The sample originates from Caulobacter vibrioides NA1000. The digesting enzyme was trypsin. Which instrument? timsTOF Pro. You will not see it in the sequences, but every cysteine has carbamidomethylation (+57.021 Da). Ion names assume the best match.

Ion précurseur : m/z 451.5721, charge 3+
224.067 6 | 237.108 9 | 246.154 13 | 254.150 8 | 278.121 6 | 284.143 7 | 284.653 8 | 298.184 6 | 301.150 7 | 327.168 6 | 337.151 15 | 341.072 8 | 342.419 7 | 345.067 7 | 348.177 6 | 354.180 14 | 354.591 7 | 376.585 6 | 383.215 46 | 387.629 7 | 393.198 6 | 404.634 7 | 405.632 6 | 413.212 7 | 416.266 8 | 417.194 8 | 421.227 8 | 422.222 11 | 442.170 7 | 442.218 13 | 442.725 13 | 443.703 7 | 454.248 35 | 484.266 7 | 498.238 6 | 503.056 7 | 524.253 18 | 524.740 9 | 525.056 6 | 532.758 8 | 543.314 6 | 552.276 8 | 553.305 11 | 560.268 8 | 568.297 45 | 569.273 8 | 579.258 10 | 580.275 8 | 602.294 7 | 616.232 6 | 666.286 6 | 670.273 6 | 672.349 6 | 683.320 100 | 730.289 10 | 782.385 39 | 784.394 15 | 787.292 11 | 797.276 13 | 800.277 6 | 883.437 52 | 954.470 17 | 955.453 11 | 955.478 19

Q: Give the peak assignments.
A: 246.15 (y2) | 254.15 (b3-NH3) | 284.65 (y5 2+) | 301.15 (int. QAT) | 383.22 (y3) | 442.22 (y8 2+) | 454.25 (y4) | 532.76 (y10-H2O 2+) | 553.31 (b6-H2O) | 568.30 (y5) | 666.29 (y6-NH3) | 683.32 (y6) | 782.39 (y7) | 883.44 (y8) | 954.47 (y9) | 955.48 (y9 M+1)

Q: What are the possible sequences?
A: {"AKAQATVDNAHAR": "secure, 99%"}

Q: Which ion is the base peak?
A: m/z 683.320 is y6: the last 6 residues (DNAHAR), charge 1+.

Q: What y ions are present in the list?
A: y2, y3, y4, y5, y6, y7, y8 and y9.